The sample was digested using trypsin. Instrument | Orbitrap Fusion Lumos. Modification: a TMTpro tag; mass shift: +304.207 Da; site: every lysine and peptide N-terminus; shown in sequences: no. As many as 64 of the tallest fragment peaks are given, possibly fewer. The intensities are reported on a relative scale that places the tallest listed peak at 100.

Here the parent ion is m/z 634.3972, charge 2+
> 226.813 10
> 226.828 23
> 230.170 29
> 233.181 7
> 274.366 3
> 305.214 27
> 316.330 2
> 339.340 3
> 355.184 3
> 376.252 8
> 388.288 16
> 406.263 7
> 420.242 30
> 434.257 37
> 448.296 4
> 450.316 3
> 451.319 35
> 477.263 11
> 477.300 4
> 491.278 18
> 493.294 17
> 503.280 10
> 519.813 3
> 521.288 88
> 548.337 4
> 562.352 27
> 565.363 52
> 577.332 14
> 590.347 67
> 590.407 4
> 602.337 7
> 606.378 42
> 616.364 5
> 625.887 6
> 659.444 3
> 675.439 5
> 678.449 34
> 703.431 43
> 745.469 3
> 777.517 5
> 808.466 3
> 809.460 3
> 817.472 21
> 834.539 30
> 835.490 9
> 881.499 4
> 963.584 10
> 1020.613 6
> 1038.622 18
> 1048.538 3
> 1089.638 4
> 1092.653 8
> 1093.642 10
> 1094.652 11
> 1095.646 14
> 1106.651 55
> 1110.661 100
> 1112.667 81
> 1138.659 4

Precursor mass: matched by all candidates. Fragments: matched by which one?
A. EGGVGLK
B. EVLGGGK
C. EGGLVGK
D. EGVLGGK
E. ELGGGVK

It's D: EGVLGGK.

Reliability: 0.98
Annotation: [(305.214, "intact tag"), (406.263, "a1+"), (434.257, "b1+"), (451.319, "y1+"), (491.278, "b2+"), (548.337, "y3-NH3+"), (562.352, "a3+"), (565.363, "y3+"), (590.347, "b3+"), (625.887, "prec-NH3++"), (675.439, "a4+"), (678.449, "y4+"), (703.431, "b4+"), (777.517, "y5+"), (817.472, "b6+"), (834.539, "y6+")]